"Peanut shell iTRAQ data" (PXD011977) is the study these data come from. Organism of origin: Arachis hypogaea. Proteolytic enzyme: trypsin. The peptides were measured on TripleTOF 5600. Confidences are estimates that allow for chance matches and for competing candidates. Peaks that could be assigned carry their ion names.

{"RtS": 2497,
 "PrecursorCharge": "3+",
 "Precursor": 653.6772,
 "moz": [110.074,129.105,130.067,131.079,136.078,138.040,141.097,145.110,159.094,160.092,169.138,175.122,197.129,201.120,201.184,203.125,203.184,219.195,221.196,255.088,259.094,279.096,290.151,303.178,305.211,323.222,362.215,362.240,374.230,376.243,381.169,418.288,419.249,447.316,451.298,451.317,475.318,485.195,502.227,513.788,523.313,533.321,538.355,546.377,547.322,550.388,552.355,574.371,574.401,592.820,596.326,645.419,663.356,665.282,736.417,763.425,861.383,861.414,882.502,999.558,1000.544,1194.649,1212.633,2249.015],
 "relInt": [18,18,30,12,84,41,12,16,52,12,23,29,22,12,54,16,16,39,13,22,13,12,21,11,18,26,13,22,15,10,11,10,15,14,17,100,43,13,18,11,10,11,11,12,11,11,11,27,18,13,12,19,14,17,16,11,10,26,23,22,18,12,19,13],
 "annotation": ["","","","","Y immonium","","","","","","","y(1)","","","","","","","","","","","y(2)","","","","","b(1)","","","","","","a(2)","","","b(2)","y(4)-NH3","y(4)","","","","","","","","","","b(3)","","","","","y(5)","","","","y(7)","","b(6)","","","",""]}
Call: [iTRAQ8plex]-GLVYFDVPVYPDDR
Match confidence: 0.90
Monoisotopic mass: 1958.0092 Da
Mass error: +0.3 ppm
Explained intensity: 25%
Cleavages seen: 9 of 13
Measured neutral mass: 1958.010 Da
Order not shown by the fragments: Y4-D6, P8-V9, P11-D12